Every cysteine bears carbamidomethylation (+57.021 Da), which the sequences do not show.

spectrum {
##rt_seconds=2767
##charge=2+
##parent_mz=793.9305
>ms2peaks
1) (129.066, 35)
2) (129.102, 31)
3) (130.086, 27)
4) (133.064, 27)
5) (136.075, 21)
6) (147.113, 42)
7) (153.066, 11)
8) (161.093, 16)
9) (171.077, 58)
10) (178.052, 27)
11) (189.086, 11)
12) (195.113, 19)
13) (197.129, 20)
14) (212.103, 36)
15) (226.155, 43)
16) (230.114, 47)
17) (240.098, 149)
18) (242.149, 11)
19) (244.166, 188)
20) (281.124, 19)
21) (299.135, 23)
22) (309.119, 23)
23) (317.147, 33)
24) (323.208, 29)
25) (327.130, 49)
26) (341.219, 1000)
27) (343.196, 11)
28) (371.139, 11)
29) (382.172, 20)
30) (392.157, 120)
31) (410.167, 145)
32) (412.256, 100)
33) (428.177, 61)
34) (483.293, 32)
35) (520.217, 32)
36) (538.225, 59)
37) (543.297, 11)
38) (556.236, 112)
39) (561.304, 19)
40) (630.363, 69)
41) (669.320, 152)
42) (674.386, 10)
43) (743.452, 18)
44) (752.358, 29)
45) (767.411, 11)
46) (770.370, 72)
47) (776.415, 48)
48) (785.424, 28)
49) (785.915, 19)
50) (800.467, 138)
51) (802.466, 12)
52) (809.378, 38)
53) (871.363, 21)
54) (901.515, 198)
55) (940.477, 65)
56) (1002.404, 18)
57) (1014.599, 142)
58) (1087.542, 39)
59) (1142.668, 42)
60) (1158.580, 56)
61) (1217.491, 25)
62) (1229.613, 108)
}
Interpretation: QQSTQLTGLFAAPPK (99%)
Calculated mass: 1585.8464 Da | Precursor error: +0.0 ppm | Explained intensity: 80% | Bond coverage: 11 of 14 | Species: Dictyostelium discoideum | Neutral mass: 1585.846 Da | Order not shown by the fragments: Q1-T4
Assignments:
m/z 341.219: y3
m/z 901.515: y9
m/z 244.166: y2
m/z 669.320: b6-NH3
m/z 240.098: b2-NH3
m/z 1014.599: y10
m/z 800.467: y8
m/z 556.236: b5-NH3
m/z 1229.613: b12-NH3
m/z 412.256: y4
m/z 770.370: b7-NH3
m/z 630.363: y6
m/z 940.477: b9-NH3
m/z 428.177: b4-NH3
m/z 171.077: int ST-H2O
m/z 1158.580: b11-NH3
m/z 327.130: b3-NH3
m/z 230.114: int TQ
m/z 226.155: y2-H2O
m/z 147.113: y1
m/z 1142.668: y11
m/z 1087.542: b10-NH3
m/z 212.103: int TQ-H2O
m/z 317.147: int QST
m/z 483.293: y5
m/z 129.102: y1-H2O
m/z 323.208: y3-H2O
m/z 785.424: p-NH3^2
m/z 130.086: y1-NH3
m/z 299.135: int QST-H2O
m/z 195.113: int PP
m/z 743.452: y7
m/z 161.093: int ST-CO
m/z 189.086: int ST
m/z 242.149: int QL
m/z 343.196: int TQL

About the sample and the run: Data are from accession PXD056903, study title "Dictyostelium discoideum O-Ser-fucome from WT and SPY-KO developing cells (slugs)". Sample species: Dictyostelium discoideum. Anti-FOS antibody bead immunoprecipitation from CHAPS lysate, elution with methylfucoside in urea, reduction, alkylation, LysC/trypsin digestion, C18 cleanup; nanoLC 75 min gradient, Q Exactive Plus, stepped HCD, top 20. Experimental condition: strain: AX3; genotype: wild type; treatment: immunoprecipitation with anti-O-Ser-fucose antibody; extract: anti-FOS immunoprecipitate. Proteins were digested with trypsin. Setup: Q Exactive Plus, HCD.